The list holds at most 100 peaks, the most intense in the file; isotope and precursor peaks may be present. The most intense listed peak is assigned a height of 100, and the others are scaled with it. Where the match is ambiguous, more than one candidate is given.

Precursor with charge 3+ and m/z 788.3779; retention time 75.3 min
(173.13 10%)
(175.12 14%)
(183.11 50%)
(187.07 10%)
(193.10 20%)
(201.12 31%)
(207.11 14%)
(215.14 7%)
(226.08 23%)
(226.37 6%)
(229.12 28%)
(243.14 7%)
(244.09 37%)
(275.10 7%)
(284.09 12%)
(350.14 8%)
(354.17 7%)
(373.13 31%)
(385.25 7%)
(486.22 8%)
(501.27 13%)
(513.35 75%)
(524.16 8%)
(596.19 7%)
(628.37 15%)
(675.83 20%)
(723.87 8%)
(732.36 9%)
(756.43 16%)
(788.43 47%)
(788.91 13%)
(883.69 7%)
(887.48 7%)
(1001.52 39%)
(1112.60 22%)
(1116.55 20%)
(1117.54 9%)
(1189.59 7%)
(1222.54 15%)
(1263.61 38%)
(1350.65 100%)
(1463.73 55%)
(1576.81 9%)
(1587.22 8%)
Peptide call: IDGENEEILSFDNMQDRPIK
Certainty: firm, 99%
Modified residues: none; Chemical formula: C100H159N27O37S; Calculated mass: 2362.1111 Da; Mass error: +0.3 ppm; Explained intensity: 67%; Bond coverage: 11 of 19; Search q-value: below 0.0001; Protein's organism: Priestia megaterium; Neutral mass: 2362.112 Da
Peak assignments:
y4	513.35
y5	628.37
y6	756.43
y7	887.48
y8	1001.52
y8^2	501.27
y9	1116.55
y10	1263.61
y11	1350.65
y11^2	675.83
y12	1463.73
y12^2	732.36
y13	1576.81
b2	229.12
a2	201.12
internal-GE	187.07
internal-EI-CO	215.14
internal-EN-H2O	226.08
internal-EI	243.14
internal-EN	244.09
internal-SFD	350.14
internal-ENE	373.13
internal-NEEI	486.22

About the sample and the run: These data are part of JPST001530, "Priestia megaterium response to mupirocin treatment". The biological material was derived from Priestia megaterium NBRC 15308 = ATCC 14581. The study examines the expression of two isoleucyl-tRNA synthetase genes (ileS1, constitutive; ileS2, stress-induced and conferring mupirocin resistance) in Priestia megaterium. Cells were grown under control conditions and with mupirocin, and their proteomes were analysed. Recorded for this sample: strain: NBRC 15308 (ATCC 14581). The protease here was trypsin. The mass spectrometer was Q Exactive.